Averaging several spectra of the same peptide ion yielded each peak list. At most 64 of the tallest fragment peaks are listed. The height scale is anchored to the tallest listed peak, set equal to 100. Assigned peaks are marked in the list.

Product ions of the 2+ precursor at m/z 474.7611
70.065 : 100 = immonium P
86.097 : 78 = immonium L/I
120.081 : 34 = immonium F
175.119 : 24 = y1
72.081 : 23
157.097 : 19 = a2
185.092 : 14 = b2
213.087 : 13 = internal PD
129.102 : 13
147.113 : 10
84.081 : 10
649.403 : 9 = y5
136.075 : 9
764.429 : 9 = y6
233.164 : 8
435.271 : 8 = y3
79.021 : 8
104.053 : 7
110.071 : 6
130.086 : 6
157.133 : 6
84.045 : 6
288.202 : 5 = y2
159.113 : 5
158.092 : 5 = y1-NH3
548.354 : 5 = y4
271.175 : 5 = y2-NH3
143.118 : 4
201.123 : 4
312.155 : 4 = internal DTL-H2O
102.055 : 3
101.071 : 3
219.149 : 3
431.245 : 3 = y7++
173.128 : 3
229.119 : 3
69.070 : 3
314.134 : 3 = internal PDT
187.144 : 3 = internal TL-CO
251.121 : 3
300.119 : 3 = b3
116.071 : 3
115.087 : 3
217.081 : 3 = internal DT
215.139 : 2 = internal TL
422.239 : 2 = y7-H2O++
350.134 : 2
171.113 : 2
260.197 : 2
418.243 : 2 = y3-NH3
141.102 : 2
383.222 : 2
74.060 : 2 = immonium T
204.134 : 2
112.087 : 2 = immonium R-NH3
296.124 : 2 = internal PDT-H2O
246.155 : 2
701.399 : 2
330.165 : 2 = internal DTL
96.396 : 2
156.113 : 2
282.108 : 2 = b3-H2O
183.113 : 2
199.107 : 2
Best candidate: SPDTLFIR (firm, 99%)
Bond coverage: 7 of 7
Stretches of unproven order: none

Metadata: Sample organism: Escherichia coli. Method used for fragmentation: HCD.